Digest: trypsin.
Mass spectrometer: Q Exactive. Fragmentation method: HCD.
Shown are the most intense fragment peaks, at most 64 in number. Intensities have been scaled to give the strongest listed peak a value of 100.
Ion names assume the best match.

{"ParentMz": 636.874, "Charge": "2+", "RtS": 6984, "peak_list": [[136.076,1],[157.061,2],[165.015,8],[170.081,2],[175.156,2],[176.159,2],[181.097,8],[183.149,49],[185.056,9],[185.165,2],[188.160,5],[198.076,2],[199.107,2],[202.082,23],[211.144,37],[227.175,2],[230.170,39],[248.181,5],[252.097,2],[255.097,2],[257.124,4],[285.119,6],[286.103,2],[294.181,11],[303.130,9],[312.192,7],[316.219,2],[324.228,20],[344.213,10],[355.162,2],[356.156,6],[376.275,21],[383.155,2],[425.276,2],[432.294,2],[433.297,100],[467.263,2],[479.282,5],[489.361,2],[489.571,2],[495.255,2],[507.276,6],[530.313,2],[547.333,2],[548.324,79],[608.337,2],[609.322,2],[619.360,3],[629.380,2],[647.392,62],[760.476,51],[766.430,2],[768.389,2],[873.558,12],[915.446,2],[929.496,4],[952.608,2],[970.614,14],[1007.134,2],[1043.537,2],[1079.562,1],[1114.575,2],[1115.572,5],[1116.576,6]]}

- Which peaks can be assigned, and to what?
  181.097 internal TP-H2O, 183.149 internal PI-CO, 185.056 b2-NH3, 199.107 internal TP, 202.082 b2, 211.144 internal PI, 227.175 internal IL, 230.170 cleaved tag, 285.119 b3-H2O, 286.103 b3-NH3, 294.181 internal TPI-H2O, 303.130 b3, 312.192 internal TPI, 324.228 internal PIL, 376.275 y1, 383.155 b4-NH3, 425.276 internal TPIL, 433.297 y2, 495.255 b5-H2O, 530.313 y3-H2O, 548.324 y3, 608.337 b6-H2O, 609.322 b6-NH3, 629.380 y4-H2O, 647.392 y4, 760.476 y5, 873.558 y6, 952.608 y7-H2O, 970.614 y7

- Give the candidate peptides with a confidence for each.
  SNTPILVDGK[TMT6plex] - very strong, 99%

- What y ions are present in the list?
  y1, y2, y3, y4, y5, y6 and y7.

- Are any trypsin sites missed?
  No site was missed.

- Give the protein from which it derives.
  Glucose-6-phosphate isomerase (GPI, P06744), residues 107 to 116.